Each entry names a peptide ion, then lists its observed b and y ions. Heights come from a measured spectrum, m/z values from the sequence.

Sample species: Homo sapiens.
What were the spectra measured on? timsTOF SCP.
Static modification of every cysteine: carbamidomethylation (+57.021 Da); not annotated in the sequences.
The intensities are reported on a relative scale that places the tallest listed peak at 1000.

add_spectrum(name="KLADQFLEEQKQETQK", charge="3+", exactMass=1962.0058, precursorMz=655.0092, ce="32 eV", peakList=[
    (242.186, 626, "b2"),
    (313.223, 568, "b3"),
    (376.219, 374, "y3"),
    (408.734, 561, "b7²⁺"),
    (428.250, 741, "b4"),
    (445.241, 698, "y7²⁺"),
    (473.256, 1000, "b8²⁺"),
    (505.262, 360, "y4"),
    (509.762, 784, "y8²⁺"),
    (556.309, 396, "b5"),
    (574.283, 885, "y9²⁺"),
    (601.806, 65, "b10²⁺"),
    (630.825, 928, "y10²⁺"),
    (633.320, 712, "y5"),
    (703.377, 180, "b6"),
    (761.415, 798, "y6"),
    (768.389, 540, "y12²⁺"),
    (794.404, 712, "b13²⁺"),
    (816.461, 662, "b7"),
    (825.902, 935, "y13²⁺"),
    (861.421, 712, "y14²⁺"),
    (889.474, 712, "y7"),
    (908.957, 331, "b15²⁺"),
    (917.963, 741, "y15²⁺"),
    (1147.559, 496, "y9"),
    (1260.643, 288, "y10")
])

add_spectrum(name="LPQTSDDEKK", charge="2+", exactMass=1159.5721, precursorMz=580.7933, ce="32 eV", peakList=[
    (339.203, 182, "b3"),
    (404.250, 511, "y3"),
    (440.250, 500, "b4"),
    (519.277, 307, "y4"),
    (527.282, 1000, "b5"),
    (721.336, 239, "y6"),
    (822.384, 381, "y7"),
    (950.443, 920, "y8")
])

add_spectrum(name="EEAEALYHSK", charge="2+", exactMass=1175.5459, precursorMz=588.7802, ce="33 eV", peakList=[
    (259.092, 760, "b2"),
    (330.130, 680, "b3"),
    (371.204, 730, "y3"),
    (530.209, 800, "b5"),
    (534.267, 900, "y4"),
    (647.351, 1000, "y5"),
    (847.431, 430, "y7"),
    (918.468, 880, "y8")
])

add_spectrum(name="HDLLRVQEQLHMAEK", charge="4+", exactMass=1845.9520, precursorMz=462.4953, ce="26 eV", peakList=[
    (347.193, 957, "y3"),
    (431.748, 580, "b7²⁺"),
    (478.233, 558, "y4"),
    (496.270, 928, "b8²⁺"),
    (560.299, 920, "b9²⁺"),
    (615.292, 72, "y5"),
    (616.841, 1000, "b10²⁺"),
    (685.370, 580, "b11²⁺"),
    (750.891, 725, "b12²⁺"),
    (985.477, 188, "y8"),
    (1119.591, 464, "b9")
])

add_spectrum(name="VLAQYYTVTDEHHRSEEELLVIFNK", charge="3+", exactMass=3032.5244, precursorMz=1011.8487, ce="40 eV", peakList=[
    (408.224, 742, "y3"),
    (412.255, 978, "b4"),
    (521.308, 1000, "y4"),
    (575.319, 112, "b5"),
    (738.382, 124, "b6"),
    (807.436, 899, "y13²⁺"),
    (1048.524, 798, "y17²⁺"),
    (1151.043, 708, "b19²⁺"),
    (1230.114, 730, "y20²⁺"),
    (1420.674, 764, "b12")
])